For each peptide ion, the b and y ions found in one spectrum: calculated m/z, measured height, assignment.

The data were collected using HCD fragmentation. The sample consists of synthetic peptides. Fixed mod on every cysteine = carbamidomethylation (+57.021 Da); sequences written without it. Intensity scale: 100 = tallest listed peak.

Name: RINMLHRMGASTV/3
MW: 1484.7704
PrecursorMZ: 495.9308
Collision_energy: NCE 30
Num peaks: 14
110.071 12 imm(H)
118.086 61 y1
219.134 29 y2
384.235 10 b3
429.716 4 y8++
461.264 8 b7++
515.276 15 b4
555.295 11 b9++
590.813 46 b10++
628.360 15 b5
634.329 100 b11++
684.853 87 b12++
721.366 7 y7
858.425 10 y8

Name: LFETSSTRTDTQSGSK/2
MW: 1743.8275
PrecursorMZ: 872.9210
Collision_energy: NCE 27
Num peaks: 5
261.160 50 b2
607.305 100 y6
678.323 100 y13++
816.379 50 y15++
1138.537 100 b10

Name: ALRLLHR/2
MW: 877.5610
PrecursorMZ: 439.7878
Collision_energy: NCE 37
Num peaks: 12
175.119 100 y1
185.128 15 b2
312.178 16 y2
341.230 26 b3
347.727 4 y5++
352.732 6 b6++
404.269 2 y6++
425.262 22 y3
454.314 12 b4
538.346 37 y4
567.398 32 b5
704.457 24 b6

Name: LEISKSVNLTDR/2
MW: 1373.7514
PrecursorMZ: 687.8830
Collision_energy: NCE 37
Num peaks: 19
175.119 40 y1
243.134 90 b2
290.146 4 y2
356.218 5 b3
391.194 9 y3
443.250 3 b4
466.762 9 y8++
504.278 8 y4
510.278 14 y9++
566.820 5 y10++
618.321 23 y5
631.341 3 y11++
658.377 2 b6
717.389 29 y6
804.421 100 y7
932.516 28 y8
1019.548 63 y9
1132.632 22 y10
1261.675 3 y11

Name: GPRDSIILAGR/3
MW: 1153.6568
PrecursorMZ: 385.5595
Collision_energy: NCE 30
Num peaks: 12
175.119 18 y1
208.634 2 y4++
232.140 13 y2
265.176 1 y5++
303.178 60 y3
311.183 1 b3
416.262 100 y4
426.210 4 b4
513.242 24 b5
529.346 30 y5
626.326 77 b6
739.410 24 b7

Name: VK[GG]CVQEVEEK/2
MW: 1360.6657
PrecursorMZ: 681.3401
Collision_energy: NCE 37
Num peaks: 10
147.113 67 y1
276.155 41 y2
405.198 34 y3
502.244 27 b3
504.266 37 y4
631.806 15 y9++
633.309 33 y5
761.368 36 y6
860.436 40 y7
1020.467 100 y8

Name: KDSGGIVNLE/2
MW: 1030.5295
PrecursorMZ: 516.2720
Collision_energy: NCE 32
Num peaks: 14
148.060 53 y1
244.129 10 b2
261.145 40 y2
329.182 5 b7++
331.161 4 b3
375.187 4 y3
388.183 1 b4
442.745 3 b9++
445.204 11 b5
474.256 2 y4
558.288 100 b6
657.357 59 b7
771.400 87 b8
884.484 14 b9

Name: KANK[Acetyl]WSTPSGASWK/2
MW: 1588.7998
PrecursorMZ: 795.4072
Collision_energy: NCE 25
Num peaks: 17
147.113 18 y1
333.192 17 y2
420.224 28 y3
629.315 12 b12++
670.367 42 b5
695.841 14 y12++
722.354 10 b13++
731.360 10 y13++
732.367 81 y7
833.415 36 y8
858.447 44 b7
920.447 80 y9
1106.526 100 y10
1170.590 19 b11
1257.622 37 b12
1443.702 13 b13
1461.712 29 y13

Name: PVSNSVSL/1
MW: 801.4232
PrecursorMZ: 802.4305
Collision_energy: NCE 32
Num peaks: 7
197.128 88 b2
219.134 23 y2
284.160 77 b3
398.203 81 b4
485.235 100 b5
584.304 36 b6
671.336 12 b7

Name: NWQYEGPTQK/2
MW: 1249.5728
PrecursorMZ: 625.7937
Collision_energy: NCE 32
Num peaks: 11
147.113 10 y1
275.171 13 y2
301.130 41 b2
376.219 4 y3
429.188 29 b3
473.272 23 y4
530.293 81 y5
592.251 5 b4
659.336 42 y6
822.399 100 y7
950.458 58 y8

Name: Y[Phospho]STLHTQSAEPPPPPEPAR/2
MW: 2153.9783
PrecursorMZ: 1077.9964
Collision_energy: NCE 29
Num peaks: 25
175.119 1 y1
343.209 9 y3
432.117 1 b3
569.304 4 y5
666.357 14 y6
682.260 14 b5
763.410 13 y7
783.307 8 b6
805.900 15 y15++
860.462 12 y8
862.442 2 y16++
911.366 8 b7
912.966 3 y17++
957.515 100 y9
998.398 2 b8
1086.558 9 y10
1157.595 8 y11
1198.478 62 b10
1244.627 9 y12
1295.530 8 b11
1372.686 6 y13
1392.583 3 b12
1473.733 13 y14
1489.636 2 b13
1812.784 1 b16